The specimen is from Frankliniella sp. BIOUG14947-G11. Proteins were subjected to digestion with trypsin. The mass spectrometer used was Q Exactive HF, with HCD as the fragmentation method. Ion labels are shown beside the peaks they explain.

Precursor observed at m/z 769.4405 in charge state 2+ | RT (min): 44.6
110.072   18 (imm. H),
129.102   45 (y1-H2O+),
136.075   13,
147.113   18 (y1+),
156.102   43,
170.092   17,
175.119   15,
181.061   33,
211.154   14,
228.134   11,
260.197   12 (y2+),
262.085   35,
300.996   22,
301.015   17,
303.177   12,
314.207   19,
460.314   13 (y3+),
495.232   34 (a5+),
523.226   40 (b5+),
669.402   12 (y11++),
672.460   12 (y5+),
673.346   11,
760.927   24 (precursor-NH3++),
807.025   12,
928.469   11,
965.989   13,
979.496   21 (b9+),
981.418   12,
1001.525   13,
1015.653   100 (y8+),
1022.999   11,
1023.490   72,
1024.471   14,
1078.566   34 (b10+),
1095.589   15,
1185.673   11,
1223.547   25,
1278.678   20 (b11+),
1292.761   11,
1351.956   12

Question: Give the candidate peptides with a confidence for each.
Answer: AEANHPVFLVK[+72.0211]LK
Match confidence: 90%
Close rivals: n/a

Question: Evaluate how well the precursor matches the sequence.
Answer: The error is 0.0 ppm, given a calculated m/z of 769.4405.

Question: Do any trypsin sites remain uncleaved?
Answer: Zero.

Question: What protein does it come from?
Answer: Trichohyalin-like (LOC127751969, A0A9C6XVL7, Frankliniella occidentalis), residues 97 to 109; number of other genes with the same peptide: 1.